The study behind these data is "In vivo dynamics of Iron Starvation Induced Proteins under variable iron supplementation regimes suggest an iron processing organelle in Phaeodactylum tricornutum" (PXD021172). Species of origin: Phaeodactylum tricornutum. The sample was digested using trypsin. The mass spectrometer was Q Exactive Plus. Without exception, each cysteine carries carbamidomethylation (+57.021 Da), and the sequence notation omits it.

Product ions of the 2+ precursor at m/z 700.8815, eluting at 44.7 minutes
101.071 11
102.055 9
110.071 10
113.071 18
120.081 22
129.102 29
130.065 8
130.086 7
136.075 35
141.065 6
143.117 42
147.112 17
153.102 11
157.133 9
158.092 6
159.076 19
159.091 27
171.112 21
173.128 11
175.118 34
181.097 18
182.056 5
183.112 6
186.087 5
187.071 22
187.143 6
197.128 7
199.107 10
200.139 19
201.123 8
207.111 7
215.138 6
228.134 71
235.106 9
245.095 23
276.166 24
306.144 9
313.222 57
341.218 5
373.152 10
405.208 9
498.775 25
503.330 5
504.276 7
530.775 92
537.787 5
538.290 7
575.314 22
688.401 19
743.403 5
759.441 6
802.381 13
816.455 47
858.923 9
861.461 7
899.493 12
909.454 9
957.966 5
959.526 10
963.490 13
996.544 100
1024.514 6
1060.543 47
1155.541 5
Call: LGGIPM(+15.99)GAIAVETR
P(correct): 99%
Elemental formula: C60H105N17O19S | Mass error: -0.6 ppm | Matched intensity: 63% | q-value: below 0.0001 | From protein: Acetyl-coa carboxylase (ACC1, B7G7S4)
Peak annotations:
y1 +R	175.118
y2 +T	276.166
y3 +E	405.208
y4 +V	504.276
y5 +A	575.314
y6 +I	688.401
y7 +A	759.441
y8 +G	816.455
y9 +M(+15.99)	963.490
y10 +P	1060.543
y10^2	530.775
b2 +LG	171.112
b3 +G	228.134
b4 +I	341.218
b11	996.544
y1-17	158.092
y9-64	899.493
y10-64^2	498.775
b2-18	153.102
a2	143.117
a3	200.139
a4	313.222
int. PM(+15.99)	245.095
int. PM(+15.99)GA	373.152
imm(E)	102.055